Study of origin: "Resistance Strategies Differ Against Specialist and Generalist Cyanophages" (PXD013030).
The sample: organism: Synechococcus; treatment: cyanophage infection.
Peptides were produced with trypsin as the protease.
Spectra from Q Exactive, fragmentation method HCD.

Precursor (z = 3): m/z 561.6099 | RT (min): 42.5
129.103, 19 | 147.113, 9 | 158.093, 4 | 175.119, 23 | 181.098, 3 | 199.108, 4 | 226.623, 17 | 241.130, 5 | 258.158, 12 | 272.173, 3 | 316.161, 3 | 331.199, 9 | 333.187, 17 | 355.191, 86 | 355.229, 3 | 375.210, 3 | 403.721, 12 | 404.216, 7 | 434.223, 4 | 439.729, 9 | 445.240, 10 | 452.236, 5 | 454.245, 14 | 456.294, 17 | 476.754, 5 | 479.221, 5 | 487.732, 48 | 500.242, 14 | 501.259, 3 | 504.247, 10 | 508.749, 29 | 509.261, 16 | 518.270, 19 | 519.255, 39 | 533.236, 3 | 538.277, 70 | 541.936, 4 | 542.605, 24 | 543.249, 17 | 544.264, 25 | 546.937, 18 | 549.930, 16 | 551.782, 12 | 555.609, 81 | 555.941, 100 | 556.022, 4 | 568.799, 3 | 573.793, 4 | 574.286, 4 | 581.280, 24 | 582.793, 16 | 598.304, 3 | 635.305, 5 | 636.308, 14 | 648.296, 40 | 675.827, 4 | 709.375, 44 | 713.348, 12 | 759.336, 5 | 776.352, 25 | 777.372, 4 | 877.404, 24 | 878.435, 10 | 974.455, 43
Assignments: [(158.093, "y1-NH3"), (175.119, "y1"), (181.098, "internal PT-H2O"), (199.108, "internal PT"), (226.623, "b3^2"), (241.130, "b2-NH3"), (258.158, "b2"), (316.161, "y3-NH3"), (333.187, "y3"), (355.191, "b5^2"), (403.721, "b6^2"), (434.223, "b3-H2O"), (445.240, "b7-H2O^2"), (452.236, "b3"), (454.245, "b7^2"), (479.221, "y9-NH3^2"), (487.732, "y9^2"), (509.261, "b8-H2O^2"), (518.270, "b8^2"), (519.255, "y5"), (551.782, "y10^2"), (555.609, "parent-H2O^3"), (555.941, "parent-NH3^3"), (573.793, "b9-H2O^2"), (574.286, "b9-NH3^2"), (581.280, "b4"), (582.793, "b9^2"), (648.296, "y6"), (675.827, "b11^2"), (709.375, "b5"), (713.348, "y12^2"), (759.336, "y7-NH3"), (776.352, "y7"), (877.404, "y8"), (974.455, "y9")]
Match: TRH[+57.0215]EKPTQEGETGR
Conf.: 85%
Mods: carbamidomethylation on H3 | Formula: C67H111N25O26 | Precursor error: -3.2 ppm | Intensity explained: 68% | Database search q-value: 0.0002 | Measured neutral mass: 1681.808 Da